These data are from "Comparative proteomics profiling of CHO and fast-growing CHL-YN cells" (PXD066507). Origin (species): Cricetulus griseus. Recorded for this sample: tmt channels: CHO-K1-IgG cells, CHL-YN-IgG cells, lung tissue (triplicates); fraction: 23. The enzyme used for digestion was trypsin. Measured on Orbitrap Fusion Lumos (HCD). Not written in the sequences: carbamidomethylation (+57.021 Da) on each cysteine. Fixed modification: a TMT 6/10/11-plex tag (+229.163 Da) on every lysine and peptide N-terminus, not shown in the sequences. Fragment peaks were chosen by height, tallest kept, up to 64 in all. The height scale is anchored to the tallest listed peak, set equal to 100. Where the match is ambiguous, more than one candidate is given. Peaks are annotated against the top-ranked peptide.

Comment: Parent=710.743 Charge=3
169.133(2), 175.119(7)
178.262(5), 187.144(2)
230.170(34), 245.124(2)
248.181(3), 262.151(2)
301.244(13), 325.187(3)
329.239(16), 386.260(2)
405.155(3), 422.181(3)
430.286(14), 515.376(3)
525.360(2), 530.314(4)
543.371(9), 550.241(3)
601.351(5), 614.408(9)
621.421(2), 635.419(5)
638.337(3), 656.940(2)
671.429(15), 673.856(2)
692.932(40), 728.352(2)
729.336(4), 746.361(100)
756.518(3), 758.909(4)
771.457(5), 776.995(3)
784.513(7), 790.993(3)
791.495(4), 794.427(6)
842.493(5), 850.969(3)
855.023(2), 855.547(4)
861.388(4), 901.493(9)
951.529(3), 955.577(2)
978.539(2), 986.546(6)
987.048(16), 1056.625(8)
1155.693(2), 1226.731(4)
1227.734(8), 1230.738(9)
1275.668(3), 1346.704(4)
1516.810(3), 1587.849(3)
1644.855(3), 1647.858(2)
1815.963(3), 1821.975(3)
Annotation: 175.119 is y1 +R | 262.151 is y2 +S | 422.181 is y3 +C | 550.241 is y4 +Q | 746.361 is y6 +PV | 861.388 is y7 +D | 1275.668 is y9 +GK | 638.337 is y9++ | 1346.704 is y10 +A | 673.856 is y10++ | 1516.810 is y12 +GL | 758.909 is y12++ | 1587.849 is y13 +A | 794.427 is y13++ | 850.969 is y14++ +I | 901.493 is y15++ +T | 329.239 is b1 +V | 430.286 is b2 +T | 543.371 is b3 +I | 614.408 is b4 +A | 671.429 is b5 +G | 784.513 is b6 +L | 855.547 is b7 +A | 635.419 is b9++ +GK | 692.932 is b10++ +D | 790.993 is b12++ +PV | 855.023 is b13++ +Q | 245.124 is y2-NH3 | 405.155 is y3-NH3 | 728.352 is y6-H2O | 729.336 is y6-NH3 | 525.360 is b3-H2O | 301.244 is a1 | 515.376 is a3 | 756.518 is a6 | 325.187 is int. PVQ | 530.314 is int. GKD | 601.351 is int. AGKD | 230.170 is whole tag | 791.495 is b12++ M+1
Peptide call: VTIAGLAGKDPVQCSR, probability 99%
Modified residues: only the fixed ones
Chemical formula: C86[13C]8H162N24[15N]2O27S
Theoretical neutral mass: 2129.2033 Da
Share of listed intensity explained: 78%
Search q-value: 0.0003
Protein's organism: Cricetulus griseus
Measured neutral mass: 2129.207 Da
Order not fixed by the main ion series: G8-K9, P11-V12